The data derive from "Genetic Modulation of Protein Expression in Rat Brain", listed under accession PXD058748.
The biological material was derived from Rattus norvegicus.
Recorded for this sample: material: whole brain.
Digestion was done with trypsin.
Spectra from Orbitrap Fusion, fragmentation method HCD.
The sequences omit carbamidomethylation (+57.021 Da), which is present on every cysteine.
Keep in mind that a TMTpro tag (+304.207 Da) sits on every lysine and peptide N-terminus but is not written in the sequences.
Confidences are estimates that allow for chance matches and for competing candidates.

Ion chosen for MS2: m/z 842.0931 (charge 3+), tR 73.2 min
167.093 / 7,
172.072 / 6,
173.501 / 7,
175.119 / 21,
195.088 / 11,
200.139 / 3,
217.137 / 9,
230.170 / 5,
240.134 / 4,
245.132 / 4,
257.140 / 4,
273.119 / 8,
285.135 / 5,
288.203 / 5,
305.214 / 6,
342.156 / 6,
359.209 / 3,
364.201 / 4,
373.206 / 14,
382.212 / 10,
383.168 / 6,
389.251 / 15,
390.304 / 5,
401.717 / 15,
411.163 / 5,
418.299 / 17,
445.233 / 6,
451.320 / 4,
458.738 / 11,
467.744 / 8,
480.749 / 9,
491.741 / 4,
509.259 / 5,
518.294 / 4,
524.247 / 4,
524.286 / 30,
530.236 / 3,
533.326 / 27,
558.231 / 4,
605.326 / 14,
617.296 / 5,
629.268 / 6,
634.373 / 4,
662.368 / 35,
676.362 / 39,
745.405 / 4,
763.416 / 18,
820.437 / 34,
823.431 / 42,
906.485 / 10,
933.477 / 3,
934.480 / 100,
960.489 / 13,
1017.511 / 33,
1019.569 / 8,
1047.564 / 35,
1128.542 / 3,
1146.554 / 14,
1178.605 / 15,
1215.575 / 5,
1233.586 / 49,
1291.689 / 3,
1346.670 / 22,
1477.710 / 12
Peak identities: 175.119 = y(1); 288.203 = y(2); 389.251 = y(3); 518.294 = y(4); 605.326 = y(5); 676.362 = y(6); 823.431 = y(7); 960.489 = y(8); 480.749 = y(8)++; 1017.511 = y(9); 509.259 = y(9)++; 1146.554 = y(10); 1233.586 = y(11); 617.296 = y(11)++; 1346.670 = y(12); 1477.710 = y(13); 418.299 = b(1); 533.326 = b(2); 662.368 = b(3); 763.416 = b(4); 820.437 = b(5); 934.480 = b(6); 1047.564 = b(7); 1178.605 = b(8); 1291.689 = b(9); 1128.542 = y(10)-H2O; 1215.575 = y(11)-H2O; 745.405 = b(4)-H2O; 390.304 = a(1); 634.373 = a(3); 906.485 = a(6); 1019.569 = a(7); 167.093 = internal GH-CO; 172.072 = internal GN; 195.088 = internal GH; 217.137 = internal LM-CO; 245.132 = internal LM; 257.140 = internal HF-CO; 273.119 = internal TGN; 285.135 = internal HF; 342.156 = internal GHF; 411.163 = internal SEGH; 305.214 = tag ion
Candidate peptides:
  LDETGNLMISEGHFASETIR - high
Theoretical neutral mass: 2523.2600 Da
Precursor mass error: -1.0 ppm
Cleavages seen: 19 of 19
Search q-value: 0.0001